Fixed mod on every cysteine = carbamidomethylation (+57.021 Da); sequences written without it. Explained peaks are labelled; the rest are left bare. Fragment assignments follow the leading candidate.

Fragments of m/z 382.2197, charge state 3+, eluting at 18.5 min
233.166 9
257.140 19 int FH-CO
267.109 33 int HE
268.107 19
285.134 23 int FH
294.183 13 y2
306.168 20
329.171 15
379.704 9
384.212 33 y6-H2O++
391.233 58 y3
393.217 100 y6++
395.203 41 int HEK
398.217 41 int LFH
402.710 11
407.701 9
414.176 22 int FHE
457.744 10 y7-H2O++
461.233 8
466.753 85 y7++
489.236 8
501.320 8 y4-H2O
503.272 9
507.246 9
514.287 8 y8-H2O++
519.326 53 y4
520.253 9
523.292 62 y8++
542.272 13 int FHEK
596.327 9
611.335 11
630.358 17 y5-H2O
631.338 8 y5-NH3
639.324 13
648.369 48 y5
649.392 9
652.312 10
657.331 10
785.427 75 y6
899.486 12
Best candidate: VLFHEKPFK (very high)
Elemental formula: C57H85N13O12 | Calculated monoisotopic mass: 1143.6441 Da | Precursor error: -5.9 ppm | Explained intensity: 79% | Bonds covered: 7 of 8 | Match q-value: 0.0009 | Precursor neutral mass: 1143.637 Da

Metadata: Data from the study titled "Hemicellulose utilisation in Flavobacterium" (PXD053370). The specimen is from Flavobacterium sp. F52. Proteolysis: trypsin. Acquired on Orbitrap Fusion.